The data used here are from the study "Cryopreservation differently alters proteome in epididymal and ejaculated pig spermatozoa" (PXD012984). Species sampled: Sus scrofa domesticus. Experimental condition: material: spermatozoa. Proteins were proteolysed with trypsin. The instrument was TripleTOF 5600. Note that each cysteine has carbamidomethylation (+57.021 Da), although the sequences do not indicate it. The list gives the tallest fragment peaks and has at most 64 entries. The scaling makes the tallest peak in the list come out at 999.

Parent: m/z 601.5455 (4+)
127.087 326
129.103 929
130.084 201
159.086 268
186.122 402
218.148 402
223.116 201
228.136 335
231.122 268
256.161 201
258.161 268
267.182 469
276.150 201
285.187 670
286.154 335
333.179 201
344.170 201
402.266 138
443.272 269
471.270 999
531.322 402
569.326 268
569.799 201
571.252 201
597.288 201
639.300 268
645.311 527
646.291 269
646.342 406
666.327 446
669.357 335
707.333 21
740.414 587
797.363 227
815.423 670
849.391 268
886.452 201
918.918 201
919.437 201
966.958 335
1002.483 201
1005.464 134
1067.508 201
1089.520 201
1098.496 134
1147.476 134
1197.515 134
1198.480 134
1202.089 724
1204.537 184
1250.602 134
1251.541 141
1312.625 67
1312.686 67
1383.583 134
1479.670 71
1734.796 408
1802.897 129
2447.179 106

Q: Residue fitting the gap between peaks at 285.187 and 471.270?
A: Observed 186.083, residue mass 186.079, matched to tryptophan (W).

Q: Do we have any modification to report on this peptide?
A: Yes: oxidation on M10 and oxidation on M13.

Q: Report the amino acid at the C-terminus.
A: K = lysine.

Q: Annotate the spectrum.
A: 471.270 is b4, 129.103 is y1-H2O, 1202.089 is precursor 2+, 285.187 is b3, 740.414 is b7, 267.182 is b3-H2O, 666.327 is y11 2+, 1734.796 is y15, 646.342 is y6, 186.122 is b2, 218.148 is y2, 531.322 is y5, 966.958 is y17 2+, 276.150 is b5-NH3 2+, 130.084 is y1-NH3, 597.288 is precursor-NH3 4+, 919.437 is y8, 1002.483 is y9-CH4SO, 402.266 is y4

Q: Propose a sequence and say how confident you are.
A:
1. GKVWPTAANM[Oxidation]KHM[Oxidation]SWDEALAK, probability 0.99

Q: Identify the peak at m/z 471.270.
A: It is b4 at m/z 471.270: the first 4 residues (GKVW), charge 1+.